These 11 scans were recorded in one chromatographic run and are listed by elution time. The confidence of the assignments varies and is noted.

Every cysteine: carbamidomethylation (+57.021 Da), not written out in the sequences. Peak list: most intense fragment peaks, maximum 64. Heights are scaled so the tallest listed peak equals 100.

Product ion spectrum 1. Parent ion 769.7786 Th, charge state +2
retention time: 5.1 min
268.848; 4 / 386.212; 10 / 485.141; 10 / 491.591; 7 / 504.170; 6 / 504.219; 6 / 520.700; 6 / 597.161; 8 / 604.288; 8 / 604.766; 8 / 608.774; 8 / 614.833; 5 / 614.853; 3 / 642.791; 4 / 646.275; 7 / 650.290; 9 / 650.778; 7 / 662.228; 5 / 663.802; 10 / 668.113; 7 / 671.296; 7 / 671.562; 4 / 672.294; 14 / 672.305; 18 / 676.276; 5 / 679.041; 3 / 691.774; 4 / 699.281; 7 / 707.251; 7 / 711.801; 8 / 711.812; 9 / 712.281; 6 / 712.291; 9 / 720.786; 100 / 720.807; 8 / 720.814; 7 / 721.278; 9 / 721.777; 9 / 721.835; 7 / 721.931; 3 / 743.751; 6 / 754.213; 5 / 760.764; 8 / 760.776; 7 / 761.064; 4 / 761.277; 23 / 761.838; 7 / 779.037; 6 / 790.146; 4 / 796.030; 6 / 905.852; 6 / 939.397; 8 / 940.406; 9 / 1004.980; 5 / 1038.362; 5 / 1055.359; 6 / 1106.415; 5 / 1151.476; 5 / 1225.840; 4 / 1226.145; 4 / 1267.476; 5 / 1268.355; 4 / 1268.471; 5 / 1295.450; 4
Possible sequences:
1. SQGCSRET[Phospho]S[Phospho]PNR - weak
2. SQGCS[Phospho]RETS[Phospho]PNR - very weak
3. S[Phospho]QGCSRETS[Phospho]PNR - very weak
Peak identities for the leading candidate:
386.21  y3
662.23  y10²⁺
676.28  b6
720.79  parent-H3PO4²⁺
760.78  parent-H2O²⁺
761.28  parent-NH3²⁺
1055.36  b9-H3PO4
1106.42  y8

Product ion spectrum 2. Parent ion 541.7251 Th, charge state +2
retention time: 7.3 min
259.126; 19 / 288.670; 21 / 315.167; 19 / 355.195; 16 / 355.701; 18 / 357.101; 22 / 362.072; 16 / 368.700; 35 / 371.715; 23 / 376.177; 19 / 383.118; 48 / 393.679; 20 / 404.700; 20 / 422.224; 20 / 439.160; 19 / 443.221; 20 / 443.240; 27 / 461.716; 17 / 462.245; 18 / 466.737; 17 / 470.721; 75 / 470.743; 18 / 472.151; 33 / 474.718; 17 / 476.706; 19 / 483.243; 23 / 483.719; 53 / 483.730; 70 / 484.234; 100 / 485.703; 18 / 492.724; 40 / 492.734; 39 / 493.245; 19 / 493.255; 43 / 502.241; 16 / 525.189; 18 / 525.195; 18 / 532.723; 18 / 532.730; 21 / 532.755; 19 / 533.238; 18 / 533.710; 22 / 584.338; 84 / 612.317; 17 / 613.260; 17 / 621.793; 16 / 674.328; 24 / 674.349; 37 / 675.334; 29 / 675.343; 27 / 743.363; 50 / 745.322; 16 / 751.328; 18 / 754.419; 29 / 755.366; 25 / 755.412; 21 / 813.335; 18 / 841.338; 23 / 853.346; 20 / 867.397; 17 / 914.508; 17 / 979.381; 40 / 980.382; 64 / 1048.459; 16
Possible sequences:
1. DDTS[Phospho]PPKDK - strong
Theoretical neutral mass: 1081.4329 Da | Bond coverage: 2 of 8 | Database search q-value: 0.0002
Peak identities:
376.18  y6²⁺
492.73  parent-H3PO4²⁺
532.72  parent-H2O²⁺
584.34  y5
751.33  y6
754.42  y7-H3PO4

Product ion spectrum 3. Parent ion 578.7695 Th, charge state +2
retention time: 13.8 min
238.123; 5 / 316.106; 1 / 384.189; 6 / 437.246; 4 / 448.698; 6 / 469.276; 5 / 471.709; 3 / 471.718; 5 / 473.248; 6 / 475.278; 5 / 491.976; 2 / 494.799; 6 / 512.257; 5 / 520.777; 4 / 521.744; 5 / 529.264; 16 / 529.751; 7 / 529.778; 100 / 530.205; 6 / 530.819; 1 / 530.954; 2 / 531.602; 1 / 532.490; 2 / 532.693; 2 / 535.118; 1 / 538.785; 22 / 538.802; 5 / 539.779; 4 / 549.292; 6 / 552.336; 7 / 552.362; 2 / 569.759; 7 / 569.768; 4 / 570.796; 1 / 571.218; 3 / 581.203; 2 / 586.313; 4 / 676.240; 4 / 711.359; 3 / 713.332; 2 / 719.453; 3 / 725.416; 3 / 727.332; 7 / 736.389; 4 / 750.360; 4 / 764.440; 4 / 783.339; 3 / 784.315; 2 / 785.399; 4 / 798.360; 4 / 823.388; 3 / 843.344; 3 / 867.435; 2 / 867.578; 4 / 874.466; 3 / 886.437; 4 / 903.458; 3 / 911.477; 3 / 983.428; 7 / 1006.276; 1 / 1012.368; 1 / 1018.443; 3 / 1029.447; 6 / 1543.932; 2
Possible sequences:
1. MGQLRGS[Phospho]ATR - weak
2. MGQLRGSAT[Phospho]R - very weak
Peak identities for the leading candidate:
473.25  y5-H3PO4
529.78  parent-H3PO4²⁺
569.76  parent-H2O²⁺
571.22  y5
586.31  b5
727.33  y6
823.39  y7-NH3

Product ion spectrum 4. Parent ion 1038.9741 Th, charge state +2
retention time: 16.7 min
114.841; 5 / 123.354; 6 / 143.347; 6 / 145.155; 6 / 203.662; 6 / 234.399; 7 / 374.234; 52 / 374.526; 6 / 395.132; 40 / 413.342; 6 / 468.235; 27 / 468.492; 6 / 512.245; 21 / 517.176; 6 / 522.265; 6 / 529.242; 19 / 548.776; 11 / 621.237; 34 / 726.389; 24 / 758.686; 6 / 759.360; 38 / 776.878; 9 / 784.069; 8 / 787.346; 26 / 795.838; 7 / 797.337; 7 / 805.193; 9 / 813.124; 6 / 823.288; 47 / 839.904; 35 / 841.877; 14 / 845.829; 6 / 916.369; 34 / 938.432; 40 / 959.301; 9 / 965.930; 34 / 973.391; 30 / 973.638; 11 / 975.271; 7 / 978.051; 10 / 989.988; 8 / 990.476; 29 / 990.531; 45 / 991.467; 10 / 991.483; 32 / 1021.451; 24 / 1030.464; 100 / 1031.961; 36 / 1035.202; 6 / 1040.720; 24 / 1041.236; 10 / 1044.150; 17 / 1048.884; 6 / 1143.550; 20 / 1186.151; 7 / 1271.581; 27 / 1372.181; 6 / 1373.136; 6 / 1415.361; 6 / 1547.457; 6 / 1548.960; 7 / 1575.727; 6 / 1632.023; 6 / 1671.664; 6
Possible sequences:
1. NSVQT[Phospho]PVENSTNSQHQVK - strong
Theoretical neutral mass: 2075.9273 Da | Bond coverage: 6 of 17
Peak identities:
374.23  y3
512.25  b5-H3PO4
726.39  y6
839.90  y15-H3PO4²⁺
916.37  b16²⁺
938.43  y16²⁺
965.93  b17²⁺
989.99  parent-H3PO4²⁺
1030.46  parent-NH3²⁺
1271.58  y11

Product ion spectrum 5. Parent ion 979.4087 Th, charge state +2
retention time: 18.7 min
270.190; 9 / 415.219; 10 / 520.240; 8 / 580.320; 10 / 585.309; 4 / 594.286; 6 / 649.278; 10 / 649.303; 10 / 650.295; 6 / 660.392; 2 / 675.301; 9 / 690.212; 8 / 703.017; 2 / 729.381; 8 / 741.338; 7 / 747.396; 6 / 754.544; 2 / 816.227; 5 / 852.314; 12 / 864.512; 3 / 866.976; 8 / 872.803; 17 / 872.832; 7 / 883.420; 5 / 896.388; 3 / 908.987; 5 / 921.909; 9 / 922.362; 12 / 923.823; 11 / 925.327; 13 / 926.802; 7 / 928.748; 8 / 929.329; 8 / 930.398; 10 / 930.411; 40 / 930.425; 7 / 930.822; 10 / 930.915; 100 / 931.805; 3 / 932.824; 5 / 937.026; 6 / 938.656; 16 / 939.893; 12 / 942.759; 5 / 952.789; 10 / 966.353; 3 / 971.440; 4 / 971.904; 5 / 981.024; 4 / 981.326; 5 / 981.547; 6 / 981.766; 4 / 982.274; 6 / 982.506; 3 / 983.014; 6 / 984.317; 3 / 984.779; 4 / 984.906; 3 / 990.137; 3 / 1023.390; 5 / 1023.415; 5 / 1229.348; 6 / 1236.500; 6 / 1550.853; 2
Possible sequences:
1. LRPSTS[Phospho]VDEEDEESER - weak
2. LRPS[Phospho]TSVDEEDEESER - very weak
3. LRPST[Phospho]SVDEEDEESER - very weak
Peak identities for the leading candidate:
270.19  b2
520.24  y4
649.28  y5
930.41  parent-H3PO4²⁺
1236.50  y10

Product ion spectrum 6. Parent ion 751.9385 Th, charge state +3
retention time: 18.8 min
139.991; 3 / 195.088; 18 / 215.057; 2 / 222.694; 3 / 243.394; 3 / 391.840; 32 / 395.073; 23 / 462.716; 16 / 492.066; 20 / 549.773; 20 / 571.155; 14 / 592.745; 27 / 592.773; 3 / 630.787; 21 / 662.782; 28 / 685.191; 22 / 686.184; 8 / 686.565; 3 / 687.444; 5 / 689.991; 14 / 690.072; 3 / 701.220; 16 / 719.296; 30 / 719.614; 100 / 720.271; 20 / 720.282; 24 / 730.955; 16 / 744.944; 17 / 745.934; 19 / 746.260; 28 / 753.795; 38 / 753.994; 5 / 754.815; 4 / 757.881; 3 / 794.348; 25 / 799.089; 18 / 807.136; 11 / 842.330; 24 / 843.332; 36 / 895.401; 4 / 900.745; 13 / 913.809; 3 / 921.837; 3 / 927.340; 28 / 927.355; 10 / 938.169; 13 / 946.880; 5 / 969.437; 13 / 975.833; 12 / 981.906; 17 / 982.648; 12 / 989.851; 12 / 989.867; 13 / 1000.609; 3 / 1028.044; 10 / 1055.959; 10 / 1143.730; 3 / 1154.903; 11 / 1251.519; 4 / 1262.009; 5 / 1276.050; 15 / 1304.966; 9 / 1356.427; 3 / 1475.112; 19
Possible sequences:
1. M[Oxidation]QNT[Phospho]DDEERPQLS[Phospho]DDER - strong
Theoretical neutral mass: 2252.7930 Da | Bond coverage: 6 of 16 | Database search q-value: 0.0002
Peak identities:
571.16  b4
662.78  y10²⁺
686.18  b5
701.22  y5
745.93  parent-H2O³⁺
746.26  parent-NH3³⁺
842.33  y13²⁺
975.83  b15²⁺
989.85  y15²⁺

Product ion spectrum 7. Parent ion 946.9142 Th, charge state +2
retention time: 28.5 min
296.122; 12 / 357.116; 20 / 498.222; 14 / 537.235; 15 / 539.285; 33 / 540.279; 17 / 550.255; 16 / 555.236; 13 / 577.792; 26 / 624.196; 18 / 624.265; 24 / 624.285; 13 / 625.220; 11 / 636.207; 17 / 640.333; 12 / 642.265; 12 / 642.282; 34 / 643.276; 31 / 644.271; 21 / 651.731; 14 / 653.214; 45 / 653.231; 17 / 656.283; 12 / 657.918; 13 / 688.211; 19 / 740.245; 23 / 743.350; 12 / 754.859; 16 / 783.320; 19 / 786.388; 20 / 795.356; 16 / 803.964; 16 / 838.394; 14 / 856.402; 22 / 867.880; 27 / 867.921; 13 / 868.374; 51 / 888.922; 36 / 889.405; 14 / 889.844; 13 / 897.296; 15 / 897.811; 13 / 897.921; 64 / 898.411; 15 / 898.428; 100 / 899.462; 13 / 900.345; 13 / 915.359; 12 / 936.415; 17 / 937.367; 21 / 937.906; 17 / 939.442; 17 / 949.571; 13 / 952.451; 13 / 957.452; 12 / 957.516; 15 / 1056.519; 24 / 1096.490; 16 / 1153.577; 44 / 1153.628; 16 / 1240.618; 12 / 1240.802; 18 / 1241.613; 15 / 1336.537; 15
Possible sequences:
1. SAES[Phospho]PTSPVTSETGSTFK - moderate
2. S[Phospho]AESPTSPVTSETGSTFK - very weak
Peak identities for the leading candidate:
539.29  y5
555.24  b6-H3PO4
625.22  a6
640.33  y6
642.27  b7-H3PO4
653.21  b6
740.25  b7
838.39  b9-H3PO4
856.40  y8
867.88  y16²⁺
868.37  y16²⁺ M+1
897.92  parent-H3PO4²⁺
898.43  parent-H3PO4²⁺ M+1
937.91  parent-H2O²⁺
939.44  b10-H3PO4
957.45  y9
1056.52  y10
1153.58  y11
1240.62  y12
1241.61  y12 M+1
1336.54  b13-H2O

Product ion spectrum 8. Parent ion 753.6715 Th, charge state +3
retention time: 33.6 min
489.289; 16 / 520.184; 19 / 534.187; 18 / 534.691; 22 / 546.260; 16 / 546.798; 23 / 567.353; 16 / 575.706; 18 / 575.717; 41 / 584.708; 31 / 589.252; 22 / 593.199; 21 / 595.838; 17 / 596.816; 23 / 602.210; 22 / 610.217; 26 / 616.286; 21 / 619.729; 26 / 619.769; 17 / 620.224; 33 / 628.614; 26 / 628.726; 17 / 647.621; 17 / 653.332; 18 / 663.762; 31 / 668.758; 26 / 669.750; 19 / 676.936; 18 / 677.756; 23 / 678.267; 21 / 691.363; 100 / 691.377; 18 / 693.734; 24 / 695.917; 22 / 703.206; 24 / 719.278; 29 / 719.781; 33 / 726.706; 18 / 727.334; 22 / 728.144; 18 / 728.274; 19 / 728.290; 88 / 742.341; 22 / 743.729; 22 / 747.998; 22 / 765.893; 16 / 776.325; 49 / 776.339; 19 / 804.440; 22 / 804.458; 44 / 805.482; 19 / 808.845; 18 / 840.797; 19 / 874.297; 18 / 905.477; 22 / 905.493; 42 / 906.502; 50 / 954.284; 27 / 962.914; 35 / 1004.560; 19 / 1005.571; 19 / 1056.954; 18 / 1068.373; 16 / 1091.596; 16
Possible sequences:
1. S[Phospho]SSHDSGTDITSVTLGDTTAVK - very weak
2. SSSHDS[Phospho]GTDITSVTLGDTTAVK - very weak
3. SSS[Phospho]HDSGTDITSVTLGDTTAVK - very weak
4. SS[Phospho]SHDSGTDITSVTLGDTTAVK - very weak
Peak identities for the leading candidate:
534.19  b10²⁺
534.69  b10²⁺ M+1
575.71  b11-H2O²⁺
584.71  b11²⁺
596.82  y12²⁺
668.76  b13-H2O²⁺
677.76  b13²⁺
691.36  y7
719.28  b14-H2O²⁺
719.78  b14-H2O²⁺ M+1
728.29  b14²⁺
748.00  parent-NH3³⁺
804.44  y8
905.49  y9
954.28  b9
1004.56  y10
1005.57  y10 M+1
1056.95  b21²⁺
1091.60  y11

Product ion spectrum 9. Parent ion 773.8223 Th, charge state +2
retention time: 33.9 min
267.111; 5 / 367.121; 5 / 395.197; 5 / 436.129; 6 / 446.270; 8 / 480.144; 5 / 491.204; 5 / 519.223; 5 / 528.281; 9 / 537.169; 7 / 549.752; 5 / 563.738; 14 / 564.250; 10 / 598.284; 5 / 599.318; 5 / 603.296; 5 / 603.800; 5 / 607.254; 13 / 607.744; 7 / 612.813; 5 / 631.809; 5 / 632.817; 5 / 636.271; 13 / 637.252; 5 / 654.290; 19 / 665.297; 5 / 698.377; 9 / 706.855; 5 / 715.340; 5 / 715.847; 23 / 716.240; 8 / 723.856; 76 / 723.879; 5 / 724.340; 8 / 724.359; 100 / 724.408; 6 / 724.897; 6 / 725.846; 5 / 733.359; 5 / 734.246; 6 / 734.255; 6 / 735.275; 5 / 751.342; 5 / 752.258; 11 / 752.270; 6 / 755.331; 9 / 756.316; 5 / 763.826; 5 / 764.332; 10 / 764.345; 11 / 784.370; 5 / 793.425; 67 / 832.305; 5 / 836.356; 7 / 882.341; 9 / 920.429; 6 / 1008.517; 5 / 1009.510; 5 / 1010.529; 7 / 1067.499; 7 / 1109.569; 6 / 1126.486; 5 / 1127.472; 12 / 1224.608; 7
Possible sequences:
1. ADFSPFGNSQGPS[Phospho]R - weak
2. ADFSPFGNS[Phospho]QGPSR - very weak
Peak identities for the leading candidate:
563.74  y10²⁺
607.25  y11²⁺
631.81  y12-H3PO4²⁺
665.30  b6
784.37  y8-H3PO4
836.36  b8
882.34  y8
1126.49  y10

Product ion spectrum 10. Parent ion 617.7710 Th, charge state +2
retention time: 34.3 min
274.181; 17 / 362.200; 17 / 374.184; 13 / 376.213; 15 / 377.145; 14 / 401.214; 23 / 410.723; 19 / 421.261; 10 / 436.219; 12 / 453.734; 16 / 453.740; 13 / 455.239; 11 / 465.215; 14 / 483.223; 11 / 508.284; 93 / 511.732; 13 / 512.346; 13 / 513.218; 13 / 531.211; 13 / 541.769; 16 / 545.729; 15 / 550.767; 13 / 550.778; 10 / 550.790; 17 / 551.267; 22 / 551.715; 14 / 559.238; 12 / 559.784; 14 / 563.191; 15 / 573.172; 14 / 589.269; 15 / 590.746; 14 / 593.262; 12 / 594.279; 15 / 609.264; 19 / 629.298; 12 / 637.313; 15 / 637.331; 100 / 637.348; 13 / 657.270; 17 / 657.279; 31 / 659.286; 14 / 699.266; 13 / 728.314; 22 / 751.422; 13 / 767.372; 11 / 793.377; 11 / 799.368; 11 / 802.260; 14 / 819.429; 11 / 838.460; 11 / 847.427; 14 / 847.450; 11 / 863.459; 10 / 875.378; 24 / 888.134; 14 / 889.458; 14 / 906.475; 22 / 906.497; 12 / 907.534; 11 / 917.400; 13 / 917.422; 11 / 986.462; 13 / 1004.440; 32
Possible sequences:
1. ETSS[Phospho]LESFVR - strong
Theoretical neutral mass: 1233.5278 Da | Bond coverage: 5 of 9 | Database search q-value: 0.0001
Peak identities:
421.26  y3
453.74  y8-H3PO4²⁺
508.28  y4
609.26  parent-NH3²⁺
637.33  y5
819.43  y7-H3PO4
906.48  y8-H3PO4
917.42  y7
1004.44  y8

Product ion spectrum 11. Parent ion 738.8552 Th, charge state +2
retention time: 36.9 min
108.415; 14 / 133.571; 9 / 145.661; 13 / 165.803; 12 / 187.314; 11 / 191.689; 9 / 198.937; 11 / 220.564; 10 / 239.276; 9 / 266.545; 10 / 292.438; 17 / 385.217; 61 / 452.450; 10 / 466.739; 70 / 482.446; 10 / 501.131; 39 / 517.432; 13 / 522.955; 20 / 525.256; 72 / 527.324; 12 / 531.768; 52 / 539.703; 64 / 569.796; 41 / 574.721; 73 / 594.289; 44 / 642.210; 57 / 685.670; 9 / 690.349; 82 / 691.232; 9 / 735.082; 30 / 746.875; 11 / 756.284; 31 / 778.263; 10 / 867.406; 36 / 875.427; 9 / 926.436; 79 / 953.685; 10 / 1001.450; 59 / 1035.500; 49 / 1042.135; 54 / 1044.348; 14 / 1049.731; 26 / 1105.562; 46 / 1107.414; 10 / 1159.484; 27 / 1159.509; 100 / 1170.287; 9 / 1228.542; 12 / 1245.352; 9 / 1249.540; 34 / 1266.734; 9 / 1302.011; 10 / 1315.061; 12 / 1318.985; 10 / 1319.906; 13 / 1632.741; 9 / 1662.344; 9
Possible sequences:
1. KVS[Phospho]GVGGTTYEISV - weak
2. KVSGVGGT[Phospho]TYEISV - very weak
3. KVSGVGGTTY[Phospho]EISV - very weak
4. KVSGVGGTT[Phospho]YEISV - very weak
Peak identities for the leading candidate:
385.22  b9-H3PO4²⁺
466.74  b10-H3PO4²⁺
867.41  b9
926.44  y9
1159.51  b11
1249.54  y12

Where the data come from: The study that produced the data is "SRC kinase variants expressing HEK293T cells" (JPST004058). Sample source (organism): Homo sapiens. Recorded for this sample: strain: HEK293T; material: cell lysate; extract: TiO2 phosphopeptide enrichment; genotype: GFP only (control). Proteins were cut into peptides with trypsin.